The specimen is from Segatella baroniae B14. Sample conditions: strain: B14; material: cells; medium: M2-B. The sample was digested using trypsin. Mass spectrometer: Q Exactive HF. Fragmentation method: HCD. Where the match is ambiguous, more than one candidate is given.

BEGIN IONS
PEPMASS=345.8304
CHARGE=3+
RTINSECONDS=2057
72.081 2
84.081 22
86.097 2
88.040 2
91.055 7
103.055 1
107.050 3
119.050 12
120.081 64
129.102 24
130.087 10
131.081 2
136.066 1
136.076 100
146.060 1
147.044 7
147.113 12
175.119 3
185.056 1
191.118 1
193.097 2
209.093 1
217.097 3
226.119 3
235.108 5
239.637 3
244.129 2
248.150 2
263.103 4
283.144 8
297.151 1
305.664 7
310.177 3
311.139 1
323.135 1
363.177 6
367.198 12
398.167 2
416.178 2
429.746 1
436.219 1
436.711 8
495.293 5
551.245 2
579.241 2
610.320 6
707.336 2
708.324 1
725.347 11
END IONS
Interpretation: YFDDKGYK
Probability correct: 0.99
Modifications: none
Molecular formula: C49H66N10O15
Share of listed intensity explained: 84%
Cleavages seen: 7 of 7
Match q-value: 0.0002
Protein: Putative outer membrane protein (PBR_0535, D8DZS0)
Residues: 151-158
Organism: Segatella baroniae
Residues the ladder does not order: none
Annotation:
ion	m/z
imm(K-NH3)	84.081
imm(D)	88.040
imm(F)	120.081
y1-H2O	129.102
y1-NH3	130.087
imm(Y)	136.076
y1	147.113
int FD-CO	235.108
y4-NH3^2	239.637
int DK	244.129
y4^2	248.150
int FD	263.103
a2	283.144
y5-NH3^2	297.151
y5^2	305.664
y2	310.177
b2	311.139
y6^2	363.177
y3	367.198
a3	398.167
int DDKG	416.178
y7^2	436.711
y4	495.293
y5	610.320
y6-H2O	707.336
y6-NH3	708.324
y6	725.347